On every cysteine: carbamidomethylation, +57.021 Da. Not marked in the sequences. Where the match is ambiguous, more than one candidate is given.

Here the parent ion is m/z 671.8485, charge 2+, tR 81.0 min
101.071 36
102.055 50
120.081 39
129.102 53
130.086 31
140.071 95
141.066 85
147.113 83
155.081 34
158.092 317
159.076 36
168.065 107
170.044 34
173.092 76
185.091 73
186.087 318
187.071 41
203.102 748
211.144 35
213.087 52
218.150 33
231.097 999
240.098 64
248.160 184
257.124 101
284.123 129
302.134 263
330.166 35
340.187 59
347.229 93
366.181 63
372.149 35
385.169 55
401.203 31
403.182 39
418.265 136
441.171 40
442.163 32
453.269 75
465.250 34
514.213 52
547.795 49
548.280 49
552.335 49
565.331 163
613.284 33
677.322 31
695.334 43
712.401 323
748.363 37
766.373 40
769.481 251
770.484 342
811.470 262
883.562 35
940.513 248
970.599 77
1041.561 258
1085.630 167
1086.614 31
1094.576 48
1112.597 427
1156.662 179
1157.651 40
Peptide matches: {"TEATEVFFAVTK": "secure, 99%"}
Error: +0.6 ppm
Intensity explained: 63%
Cleavages seen: 10 of 11
Protein: Coatomer subunit gamma (AXG93_2839s1150, A0A176VDS9)
Position in protein: 68-79
Order not shown by the fragments: T1-E2
Marked peaks:
101.071 36 ?
102.055 50 E immonium
120.081 39 F immonium
129.102 53 y1-H2O
130.086 31 y1-NH3
140.071 95 ?
141.066 85 ?
147.113 83 y1
155.081 34 internal AT-H2O
158.092 317 ?
159.076 36 ?
168.065 107 ?
170.044 34 ?
173.092 76 internal AT
185.091 73 ?
186.087 318 ?
187.071 41 ?
203.102 748 a2
211.144 35 ?
213.087 52 b2-H2O
218.150 33 ?
231.097 999 b2
240.098 64 ?
248.160 184 y2
257.124 101 ?
284.123 129 b3-H2O
302.134 263 b3
330.166 35 internal TEV
340.187 59 ?
347.229 93 y3
366.181 63 internal FFA
372.149 35 ?
385.169 55 b4-H2O
401.203 31 internal ATEV
403.182 39 b4
418.265 136 y4
441.171 40 ?
442.163 32 ?
453.269 75 ?
465.250 34 internal VFFA
514.213 52 b5-H2O
547.795 49 y10-H2O(2+)
548.280 49 ?
552.335 49 ?
565.331 163 y5
613.284 33 b6-H2O
677.322 31 ?
695.334 43 ?
712.401 323 y6
748.363 37 ?
766.373 40 ?
769.481 251 ?
770.484 342 ?
811.470 262 y7
883.562 35 ?
940.513 248 y8
970.599 77 ?
1041.561 258 y9
1085.630 167 ?
1086.614 31 ?
1094.576 48 y10-H2O
1112.597 427 y10
1156.662 179 ?
1157.651 40 ?

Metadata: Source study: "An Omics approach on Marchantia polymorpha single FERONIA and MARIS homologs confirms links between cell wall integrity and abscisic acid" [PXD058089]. The biological material was derived from Marchantia polymorpha. Sample details: run type: fraction series; material: thallus with rhizoids; pooled conditions: Tak-1, Tak-2, Mpfer-1, Mpmri-1; extract: strong cation exchange fractionation; fraction: SCX fraction 5. Cleaved with trypsin. Precursors were fragmented using HCD; instrument: Q Exactive Plus.